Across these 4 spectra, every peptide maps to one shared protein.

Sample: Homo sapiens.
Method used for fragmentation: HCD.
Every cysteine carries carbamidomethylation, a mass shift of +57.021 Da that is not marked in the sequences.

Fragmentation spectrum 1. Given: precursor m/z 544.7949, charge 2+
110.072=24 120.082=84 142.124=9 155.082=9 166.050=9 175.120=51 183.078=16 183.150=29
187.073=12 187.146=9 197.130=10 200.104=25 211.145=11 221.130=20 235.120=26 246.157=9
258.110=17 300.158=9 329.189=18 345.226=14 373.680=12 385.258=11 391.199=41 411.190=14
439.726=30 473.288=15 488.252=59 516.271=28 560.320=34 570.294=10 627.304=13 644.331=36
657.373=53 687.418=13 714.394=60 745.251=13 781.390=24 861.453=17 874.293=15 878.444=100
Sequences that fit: {"LPPHQGFHR": 0.99}
Peaks accounted for: 175.12: y1 +R, 516.27: y4 +GFH, 644.33: y5 +Q, 781.39: y6 +H, 391.20: y6++, 878.44: y7 +P, 439.73: y7++, 488.25: y8++ +P, 211.15: b2 +LP, 627.30: y5-NH3, 183.15: a2, 235.12: int. PH, 110.07: imm. H, 120.08: imm. F

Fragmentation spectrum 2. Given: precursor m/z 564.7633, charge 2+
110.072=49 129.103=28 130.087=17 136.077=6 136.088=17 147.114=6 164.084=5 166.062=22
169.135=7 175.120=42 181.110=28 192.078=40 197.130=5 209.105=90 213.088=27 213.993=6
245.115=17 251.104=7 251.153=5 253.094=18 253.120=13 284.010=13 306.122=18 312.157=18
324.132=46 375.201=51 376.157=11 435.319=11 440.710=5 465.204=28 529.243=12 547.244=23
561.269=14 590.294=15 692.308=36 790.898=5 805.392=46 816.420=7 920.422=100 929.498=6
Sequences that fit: {"AHDLMADAQ[Deamidated]R": 0.99}
Peaks accounted for: 175.12: y1 +R, 375.20: y3 +AQ[Deamidated], 561.27: y5 +AD, 692.31: y6 +M, 805.39: y7 +L, 920.42: y8 +D, 529.24: y9++ +H, 209.11: b2 +AH, 324.13: b3 +D, 306.12: b3-H2O, 181.11: a2, 253.09: int. HD, 110.07: imm. H

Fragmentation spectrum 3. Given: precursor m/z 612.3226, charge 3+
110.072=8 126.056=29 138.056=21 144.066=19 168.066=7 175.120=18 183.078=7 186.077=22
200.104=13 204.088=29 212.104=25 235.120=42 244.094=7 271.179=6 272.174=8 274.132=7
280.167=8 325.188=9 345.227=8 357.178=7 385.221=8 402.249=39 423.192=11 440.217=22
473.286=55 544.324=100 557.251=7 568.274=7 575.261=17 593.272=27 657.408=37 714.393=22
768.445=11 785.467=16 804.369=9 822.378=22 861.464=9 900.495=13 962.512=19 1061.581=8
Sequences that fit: {"HPSSTTPNLDQLAAGGLR": 0.99}
Peaks accounted for: 175.12: y1 +R, 345.23: y3 +GL, 402.25: y4 +G, 473.29: y5 +A, 544.32: y6 +A, 657.41: y7 +L, 785.47: y8 +Q, 900.50: y9 +D, 235.12: b2 +HP, 822.38: b8, 271.18: y2-NH3, 385.22: y4-NH3, 768.45: y8-NH3, 593.27: b6-H2O, 804.37: b8-H2O, 200.10: int. AAG, 212.10: int. PN, 244.09: int. DQ, 325.19: int. PNL, 357.18: int. LDQ, 440.22: int. PNLD, 568.27: int. PNLDQ, 110.07: imm. H

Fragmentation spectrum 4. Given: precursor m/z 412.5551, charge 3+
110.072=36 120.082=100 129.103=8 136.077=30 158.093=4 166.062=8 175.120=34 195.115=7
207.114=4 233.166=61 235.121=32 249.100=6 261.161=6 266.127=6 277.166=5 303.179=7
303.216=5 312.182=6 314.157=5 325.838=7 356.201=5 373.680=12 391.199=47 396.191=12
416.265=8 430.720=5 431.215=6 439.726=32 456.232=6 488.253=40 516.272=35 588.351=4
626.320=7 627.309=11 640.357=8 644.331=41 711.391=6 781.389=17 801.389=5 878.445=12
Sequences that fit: {"FLPPHQGFHR": 0.99}
Peaks accounted for: 175.12: y1 +R, 312.18: y2 +H, 516.27: y4 +GF, 644.33: y5 +Q, 781.39: y6 +H, 391.20: y6++, 878.45: y7 +P, 439.73: y7++, 488.25: y8++ +P, 325.84: y8+++, 261.16: b2 +FL, 158.09: y1-NH3, 627.31: y5-NH3, 314.16: y5-NH3++, 431.22: y7-NH3++, 233.17: a2, 195.12: int. PP, 235.12: int. PH, 266.13: int. HQ, 110.07: imm. H, 120.08: imm. F

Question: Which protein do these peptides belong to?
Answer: Arylsulfatase A (ARSA, P15289).

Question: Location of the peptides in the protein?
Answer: HPSSTTPNLDQLAAGGLR (41-58), FLPPHQGFHR (134-143), LPPHQGFHR (135-143), AHDLMADAQR (205-214).

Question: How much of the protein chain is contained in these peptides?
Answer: They cover 7% of the protein, 38 of its 507 residues.